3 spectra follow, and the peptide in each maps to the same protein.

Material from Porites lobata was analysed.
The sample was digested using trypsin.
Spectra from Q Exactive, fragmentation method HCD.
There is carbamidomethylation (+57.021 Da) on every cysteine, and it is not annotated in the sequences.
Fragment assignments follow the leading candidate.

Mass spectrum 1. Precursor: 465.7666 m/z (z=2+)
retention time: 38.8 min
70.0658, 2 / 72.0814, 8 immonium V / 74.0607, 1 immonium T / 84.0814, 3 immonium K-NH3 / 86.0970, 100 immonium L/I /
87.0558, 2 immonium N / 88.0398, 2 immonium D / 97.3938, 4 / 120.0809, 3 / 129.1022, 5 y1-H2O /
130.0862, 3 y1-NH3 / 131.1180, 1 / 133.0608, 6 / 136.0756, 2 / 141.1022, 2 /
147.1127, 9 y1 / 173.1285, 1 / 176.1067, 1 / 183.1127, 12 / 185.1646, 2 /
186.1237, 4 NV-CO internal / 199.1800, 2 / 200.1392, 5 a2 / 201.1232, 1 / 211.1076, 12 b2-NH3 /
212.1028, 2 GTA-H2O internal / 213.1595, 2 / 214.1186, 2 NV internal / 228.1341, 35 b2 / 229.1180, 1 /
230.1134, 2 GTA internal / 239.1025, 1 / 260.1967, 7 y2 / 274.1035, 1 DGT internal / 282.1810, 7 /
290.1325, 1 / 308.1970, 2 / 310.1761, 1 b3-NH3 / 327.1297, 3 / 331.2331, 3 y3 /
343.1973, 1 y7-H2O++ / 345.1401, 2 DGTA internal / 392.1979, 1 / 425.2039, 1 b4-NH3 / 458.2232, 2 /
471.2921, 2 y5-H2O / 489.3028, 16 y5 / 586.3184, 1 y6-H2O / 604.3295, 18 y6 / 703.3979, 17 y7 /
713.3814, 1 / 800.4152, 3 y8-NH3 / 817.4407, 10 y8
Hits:
* LNVDGTALK (confidence 99%)

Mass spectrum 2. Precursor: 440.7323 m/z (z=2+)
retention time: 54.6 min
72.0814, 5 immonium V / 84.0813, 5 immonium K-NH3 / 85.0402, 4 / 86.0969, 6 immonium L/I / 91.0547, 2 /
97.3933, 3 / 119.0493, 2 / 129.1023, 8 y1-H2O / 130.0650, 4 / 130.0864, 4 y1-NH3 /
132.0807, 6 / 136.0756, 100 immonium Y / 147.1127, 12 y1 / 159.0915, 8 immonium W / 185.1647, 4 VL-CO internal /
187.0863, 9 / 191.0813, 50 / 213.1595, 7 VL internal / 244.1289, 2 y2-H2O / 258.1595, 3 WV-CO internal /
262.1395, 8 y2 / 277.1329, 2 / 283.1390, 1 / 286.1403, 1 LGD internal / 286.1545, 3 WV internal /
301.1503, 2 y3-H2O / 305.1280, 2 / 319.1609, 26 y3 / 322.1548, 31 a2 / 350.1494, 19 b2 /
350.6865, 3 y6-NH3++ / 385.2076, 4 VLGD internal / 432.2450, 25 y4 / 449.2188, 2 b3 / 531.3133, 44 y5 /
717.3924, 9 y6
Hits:
* YWVLGDK (confidence 99%)

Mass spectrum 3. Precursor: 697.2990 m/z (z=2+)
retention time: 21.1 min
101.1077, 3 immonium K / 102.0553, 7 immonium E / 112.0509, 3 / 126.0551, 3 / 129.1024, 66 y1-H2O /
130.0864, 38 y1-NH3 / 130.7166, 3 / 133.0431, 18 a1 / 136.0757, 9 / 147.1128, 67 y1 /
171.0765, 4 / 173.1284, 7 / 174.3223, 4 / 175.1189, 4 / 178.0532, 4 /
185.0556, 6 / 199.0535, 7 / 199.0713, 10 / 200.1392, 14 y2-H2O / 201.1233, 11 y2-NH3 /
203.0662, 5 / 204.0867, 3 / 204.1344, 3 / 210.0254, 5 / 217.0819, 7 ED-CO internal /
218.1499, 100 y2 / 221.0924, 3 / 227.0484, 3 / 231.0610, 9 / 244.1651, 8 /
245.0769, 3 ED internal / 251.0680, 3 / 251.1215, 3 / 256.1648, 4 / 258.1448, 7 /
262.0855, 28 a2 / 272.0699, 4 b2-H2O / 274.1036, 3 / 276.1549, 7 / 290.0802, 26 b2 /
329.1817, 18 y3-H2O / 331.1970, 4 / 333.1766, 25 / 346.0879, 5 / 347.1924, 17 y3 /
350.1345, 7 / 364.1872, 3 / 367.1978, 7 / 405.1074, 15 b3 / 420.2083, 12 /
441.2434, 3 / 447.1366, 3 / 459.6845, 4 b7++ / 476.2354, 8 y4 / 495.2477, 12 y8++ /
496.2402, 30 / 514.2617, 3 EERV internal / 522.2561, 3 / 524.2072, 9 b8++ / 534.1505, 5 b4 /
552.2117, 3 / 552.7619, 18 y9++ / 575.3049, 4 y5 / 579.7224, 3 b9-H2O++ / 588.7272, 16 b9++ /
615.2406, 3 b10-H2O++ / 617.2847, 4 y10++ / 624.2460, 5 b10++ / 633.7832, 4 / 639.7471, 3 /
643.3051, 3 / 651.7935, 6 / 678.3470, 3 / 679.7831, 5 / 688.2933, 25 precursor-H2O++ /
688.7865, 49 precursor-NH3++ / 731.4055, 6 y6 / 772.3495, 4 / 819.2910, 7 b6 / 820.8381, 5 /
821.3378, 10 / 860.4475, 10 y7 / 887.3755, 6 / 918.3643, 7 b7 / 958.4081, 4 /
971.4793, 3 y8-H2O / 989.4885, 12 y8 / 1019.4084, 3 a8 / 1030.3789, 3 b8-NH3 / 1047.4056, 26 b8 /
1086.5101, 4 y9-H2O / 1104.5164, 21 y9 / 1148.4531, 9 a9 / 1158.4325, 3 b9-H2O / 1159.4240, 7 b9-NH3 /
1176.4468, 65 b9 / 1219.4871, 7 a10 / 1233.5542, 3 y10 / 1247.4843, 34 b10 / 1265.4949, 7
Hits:
* CEDEERVEEAK (confidence 99%)

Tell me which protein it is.
Fascin-like domain-containing protein (PLOB_00005541, A0ABN8QFW9).

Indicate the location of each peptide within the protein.
LNVDGTALK (42-50), CEDEERVEEAK (86-96), YWVLGDK (318-324).

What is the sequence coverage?
5% of the protein: 27 of 499 residues.